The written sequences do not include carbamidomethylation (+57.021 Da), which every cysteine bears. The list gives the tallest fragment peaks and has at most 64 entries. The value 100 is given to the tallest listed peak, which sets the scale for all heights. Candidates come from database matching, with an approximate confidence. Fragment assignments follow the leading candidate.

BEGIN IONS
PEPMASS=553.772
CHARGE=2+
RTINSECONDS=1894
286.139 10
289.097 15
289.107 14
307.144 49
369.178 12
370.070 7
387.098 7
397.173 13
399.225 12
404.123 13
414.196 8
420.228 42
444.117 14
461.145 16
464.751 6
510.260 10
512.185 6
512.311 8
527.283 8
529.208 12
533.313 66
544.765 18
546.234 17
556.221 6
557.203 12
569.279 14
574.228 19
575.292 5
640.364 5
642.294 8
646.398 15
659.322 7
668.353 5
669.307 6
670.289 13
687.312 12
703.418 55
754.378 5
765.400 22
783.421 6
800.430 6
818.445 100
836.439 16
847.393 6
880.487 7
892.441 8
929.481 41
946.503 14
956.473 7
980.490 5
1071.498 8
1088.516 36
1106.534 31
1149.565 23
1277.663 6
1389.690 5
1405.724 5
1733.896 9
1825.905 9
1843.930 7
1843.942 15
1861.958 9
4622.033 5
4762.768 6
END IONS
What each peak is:
y2 307.144
y3 420.228
y4 533.313
y5 646.398
y6 703.418
y7 818.445
y8 946.503
b2 289.097
b3 404.123
b4 461.145
b5 574.228
b6 687.312
y7-H2O 800.430
y8-NH3 929.481
y8-H2O++ 464.751
b3-NH3 387.098
b4-NH3 444.117
b5-H2O 556.221
b5-NH3 557.203
b6-H2O 669.307
b6-NH3 670.289
a5 546.234
a6 659.322
precursor-H2O++ 544.765
precursor 1106.534
int(DGI) 286.139
int(DGIL) 399.225
int(QDGI) 414.196
Proposed peptide: CQDGILLCK
Estimated probability: 99%
Modifications: only the fixed ones
Chemical formula: C45H79N13O15S2
Calculated monoisotopic mass: 1105.5260 Da
Explained intensity: 64%
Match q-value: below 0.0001
Precursor neutral mass: 1105.529 Da
Order not shown by the fragments: C8-K9

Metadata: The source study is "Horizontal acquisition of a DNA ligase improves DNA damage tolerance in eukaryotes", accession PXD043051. The analysed material came from Adineta vaga. The sample: material: whole animal soluble protein extract. The proteins underwent trypsin digestion. Run on timsTOF Pro.